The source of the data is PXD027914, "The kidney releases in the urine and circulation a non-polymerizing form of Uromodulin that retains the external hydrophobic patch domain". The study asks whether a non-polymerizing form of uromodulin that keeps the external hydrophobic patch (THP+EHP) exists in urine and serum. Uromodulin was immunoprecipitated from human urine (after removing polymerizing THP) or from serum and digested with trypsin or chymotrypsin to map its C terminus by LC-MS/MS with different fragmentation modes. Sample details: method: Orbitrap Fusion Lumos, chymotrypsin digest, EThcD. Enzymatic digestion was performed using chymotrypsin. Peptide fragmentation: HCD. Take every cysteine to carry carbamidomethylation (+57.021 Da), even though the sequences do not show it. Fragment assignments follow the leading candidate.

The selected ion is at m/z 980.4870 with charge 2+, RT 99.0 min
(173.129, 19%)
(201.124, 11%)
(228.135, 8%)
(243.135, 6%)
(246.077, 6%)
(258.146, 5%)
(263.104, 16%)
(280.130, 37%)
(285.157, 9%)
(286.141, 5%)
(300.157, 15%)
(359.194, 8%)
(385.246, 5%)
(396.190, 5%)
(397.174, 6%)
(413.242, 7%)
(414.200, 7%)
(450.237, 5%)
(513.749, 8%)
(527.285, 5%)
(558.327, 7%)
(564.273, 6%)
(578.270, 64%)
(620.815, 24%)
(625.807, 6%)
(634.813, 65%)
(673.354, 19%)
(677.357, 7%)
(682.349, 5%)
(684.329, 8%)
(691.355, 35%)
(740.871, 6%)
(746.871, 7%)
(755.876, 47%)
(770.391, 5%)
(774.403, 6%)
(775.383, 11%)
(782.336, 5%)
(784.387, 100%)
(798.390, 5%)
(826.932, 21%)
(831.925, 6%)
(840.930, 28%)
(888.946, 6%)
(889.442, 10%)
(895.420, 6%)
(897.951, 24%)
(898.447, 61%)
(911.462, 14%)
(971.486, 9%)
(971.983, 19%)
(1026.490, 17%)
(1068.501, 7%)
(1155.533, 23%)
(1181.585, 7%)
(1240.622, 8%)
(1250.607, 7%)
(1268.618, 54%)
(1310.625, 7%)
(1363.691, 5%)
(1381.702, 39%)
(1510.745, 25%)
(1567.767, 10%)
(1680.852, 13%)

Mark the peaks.
y2 +NF (280.130) | y4 +GL (450.237) | b2 +SL (201.124) | b3 +G (258.146) | b4 +T (359.194) | b6 +KA (558.327) | b7 +D (673.354) | b8 +T (774.403) | b9 +H (911.462) | b10 +D (1026.490) | b10++ (513.749) | b11 +E (1155.533) | b11++ (578.270) | b12 +I (1268.618) | b12++ (634.813) | b13 +L (1381.702) | b13++ (691.355) | b14 +E (1510.745) | b14++ (755.876) | b15 +G (1567.767) | b15++ (784.387) | b16 +L (1680.852) | b16++ (840.930) | b17++ +N (897.951) | y2-NH3 (263.104) | b12-H2O (1250.607) | b12-H2O++ (625.807) | b13-H2O (1363.691) | b13-H2O++ (682.349) | b14-H2O++ (746.871) | b15-H2O++ (775.383) | b16-H2O++ (831.925) | b17-H2O++ (888.946) | b17-NH3++ (889.442) | a2 (173.129) | a12 (1240.622) | p-H2O++ (971.486) | p-NH3++ (971.983) | internal-LN (228.135) | internal-EI (243.135) | internal-GLN (285.157) | internal-LEG (300.157) | internal-ILEG (413.242) | internal-EGLN (414.200)

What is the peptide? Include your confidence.
* SLGTKADTHDEILEGLNF, probability 0.99

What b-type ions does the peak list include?
b2, b3, b4, b6, b7, b8, b9, b10, b11, b12, b13, b14, b15, b16 and b17.

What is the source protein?
Alpha-1-antitrypsin (SERPINA1, P01009), residues 89 to 106.